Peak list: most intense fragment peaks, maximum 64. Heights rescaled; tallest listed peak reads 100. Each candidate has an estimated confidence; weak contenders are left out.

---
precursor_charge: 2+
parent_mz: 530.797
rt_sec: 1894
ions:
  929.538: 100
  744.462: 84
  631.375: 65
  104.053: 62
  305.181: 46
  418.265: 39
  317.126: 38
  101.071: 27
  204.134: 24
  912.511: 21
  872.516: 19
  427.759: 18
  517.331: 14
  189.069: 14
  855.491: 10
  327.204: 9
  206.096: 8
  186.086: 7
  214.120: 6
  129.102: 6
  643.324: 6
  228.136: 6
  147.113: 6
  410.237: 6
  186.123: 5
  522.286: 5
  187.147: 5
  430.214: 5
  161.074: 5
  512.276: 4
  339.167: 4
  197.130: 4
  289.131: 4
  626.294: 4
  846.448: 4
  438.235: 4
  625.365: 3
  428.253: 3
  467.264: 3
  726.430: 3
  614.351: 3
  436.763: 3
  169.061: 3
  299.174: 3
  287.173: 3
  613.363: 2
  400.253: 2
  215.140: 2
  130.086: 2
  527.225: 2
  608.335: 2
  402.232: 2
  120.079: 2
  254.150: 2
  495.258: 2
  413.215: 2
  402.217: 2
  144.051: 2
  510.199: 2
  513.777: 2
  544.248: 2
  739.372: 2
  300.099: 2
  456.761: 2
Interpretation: MGQLNVLTGK, probability 99%
Modified residues: none
Formula: C45H81N13O14S
Bonds covered: 9 of 9
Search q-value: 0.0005
Observed mass: 1059.579 Da
Fragment matches: 929.538 (y9) | 744.462 (y7) | 631.375 (y6) | 104.053 (immonium M) | 305.181 (y3) | 418.265 (y4) | 317.126 (b3) | 101.071 (immonium Q) | 204.134 (y2) | 912.511 (y9-NH3) | 872.516 (y8) | 427.759 (y8-H2O^2) | 517.331 (y5) | 189.069 (b2) | 855.491 (y8-NH3) | 327.204 (int LNV) | 186.086 (int GQ) | 214.120 (int NV) | 129.102 (y1-H2O) | 643.324 (b6) | 228.136 (int LN) | 147.113 (y1) | 186.123 (y2-H2O) | 522.286 (p-NH3^2) | 430.214 (b4) | 161.074 (a2) | 197.130 (int LT-H2O) | 289.131 (a3) | 626.294 (b6-NH3) | 428.253 (y8-NH3^2) | 614.351 (y6-NH3) | 436.763 (y8^2) | 287.173 (y3-H2O) | 613.363 (y6-H2O) | 400.253 (y4-H2O) | 215.140 (int LT) | 130.086 (y1-NH3) | 527.225 (b5-NH3) | 413.215 (int GQLN) | 402.217 (a4) | 544.248 (b5) | 739.372 (b7-NH3) | 300.099 (b3-NH3) | 456.761 (y9-NH3^2)

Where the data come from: Source species: Cannabis sativa. Experimental condition: material: hypocotyl; treatment: cadmium + silicon. Protease: trypsin. Mass spectrometer: TripleTOF 6600. Fragmentation method: CID.